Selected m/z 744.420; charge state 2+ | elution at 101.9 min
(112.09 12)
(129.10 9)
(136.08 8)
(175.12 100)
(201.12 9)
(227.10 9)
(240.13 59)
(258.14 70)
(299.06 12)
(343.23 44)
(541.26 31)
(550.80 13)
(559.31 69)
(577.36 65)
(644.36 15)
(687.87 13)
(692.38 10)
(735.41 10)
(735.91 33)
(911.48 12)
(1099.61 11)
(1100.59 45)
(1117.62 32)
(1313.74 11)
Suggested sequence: ISGLPTNIDFVRR (almost certain, 99%)
Formula: C66H110N20O19 | Monoisotopic mass: 1486.8256 Da | From protein: Methylcrotonoyl-CoA carboxylase subunit alpha, mitochondrial (mccc-1, O45430) | Protein positions: 428-440 | Residues the ladder does not order: P5-I8, F10-R12
Assigned peaks: {"175.12": "y1 +R", "577.36": "y4 +FVR", "692.38": "y5 +D", "1117.62": "y9", "559.31": "y9^2", "644.36": "y11^2 +GL", "687.87": "y12^2 +S", "201.12": "b2 +IS", "258.14": "b3 +G", "911.48": "b9", "1313.74": "b12 +FVR", "1099.61": "y9-H2O", "1100.59": "y9-NH3", "550.80": "y9-NH3^2", "240.13": "b3-H2O", "735.41": "precursor-H2O^2", "735.91": "precursor-NH3^2", "541.26": "int. PTNID", "112.09": "R-NH3 immonium"}

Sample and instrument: Organism(s): Caenorhabditis elegans. The sample: material: whole animals, neuronal proteins labelled by TurboID; genotype: pan-neuronal pkc-1(A160E) gain of function; pan-neuronal TurboID; time: young adult; extract: streptavidin-enriched proteins, total peptides. The protein sample was treated with trypsin for digestion. Fragmentation was carried out by HCD, with Q Exactive HF as the instrument.